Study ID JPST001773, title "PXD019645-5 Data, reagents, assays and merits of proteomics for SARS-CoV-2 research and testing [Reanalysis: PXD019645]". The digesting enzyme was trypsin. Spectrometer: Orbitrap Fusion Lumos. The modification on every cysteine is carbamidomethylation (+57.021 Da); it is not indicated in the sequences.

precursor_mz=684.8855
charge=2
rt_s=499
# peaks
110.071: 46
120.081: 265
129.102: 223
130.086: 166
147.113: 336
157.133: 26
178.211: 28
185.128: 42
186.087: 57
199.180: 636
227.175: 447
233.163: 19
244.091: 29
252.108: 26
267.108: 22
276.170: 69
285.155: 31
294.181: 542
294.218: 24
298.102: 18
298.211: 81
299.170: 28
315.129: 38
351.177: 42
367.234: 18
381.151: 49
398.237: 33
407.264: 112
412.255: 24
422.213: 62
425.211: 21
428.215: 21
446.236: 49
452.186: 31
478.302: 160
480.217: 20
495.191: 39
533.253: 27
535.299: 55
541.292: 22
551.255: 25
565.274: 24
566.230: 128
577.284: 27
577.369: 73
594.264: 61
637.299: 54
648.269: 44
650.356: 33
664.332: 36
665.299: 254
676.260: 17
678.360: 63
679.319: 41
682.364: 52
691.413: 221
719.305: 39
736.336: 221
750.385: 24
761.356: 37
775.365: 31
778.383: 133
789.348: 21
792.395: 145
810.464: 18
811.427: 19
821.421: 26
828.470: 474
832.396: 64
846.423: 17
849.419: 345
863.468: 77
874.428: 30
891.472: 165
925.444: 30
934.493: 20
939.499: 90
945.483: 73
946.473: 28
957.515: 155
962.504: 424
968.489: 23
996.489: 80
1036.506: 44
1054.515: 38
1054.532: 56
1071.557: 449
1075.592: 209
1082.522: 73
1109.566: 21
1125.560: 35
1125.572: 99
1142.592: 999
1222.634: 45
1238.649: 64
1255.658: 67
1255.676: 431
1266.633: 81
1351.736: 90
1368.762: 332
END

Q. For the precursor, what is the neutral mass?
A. 1367.756 Da, found by subtracting 1.00728 from the m/z and multiplying the difference by 2.

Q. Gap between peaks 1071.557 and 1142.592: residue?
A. Observed 71.035, residue mass 71.037, matched to alanine (A).

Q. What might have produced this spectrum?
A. LLANNHLPTTFK, probability 99%

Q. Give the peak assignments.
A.
m/z 147.11: y1
m/z 294.18: y2
m/z 957.52: y8
m/z 1071.56: y9
m/z 1142.59: y10
m/z 1255.68: y11
m/z 227.18: b2
m/z 298.21: b3
m/z 412.26: b4
m/z 1075.59: b10
m/z 129.10: y1-H2O
m/z 130.09: y1-NH3
m/z 276.17: y2-H2O
m/z 939.50: y8-H2O
m/z 1054.53: y9-NH3
m/z 1125.57: y10-NH3
m/z 1238.65: y11-NH3
m/z 199.18: a2
m/z 1368.76: p
m/z 157.13: int. LA-CO
m/z 185.13: int. LA
m/z 186.09: int. AN
m/z 252.11: int. NH
m/z 299.17: int. LAN
m/z 110.07: imm H
m/z 120.08: imm F

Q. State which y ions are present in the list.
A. y1, y2, y8, y9, y10 and y11.

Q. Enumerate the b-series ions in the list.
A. b2, b3, b4 and b10.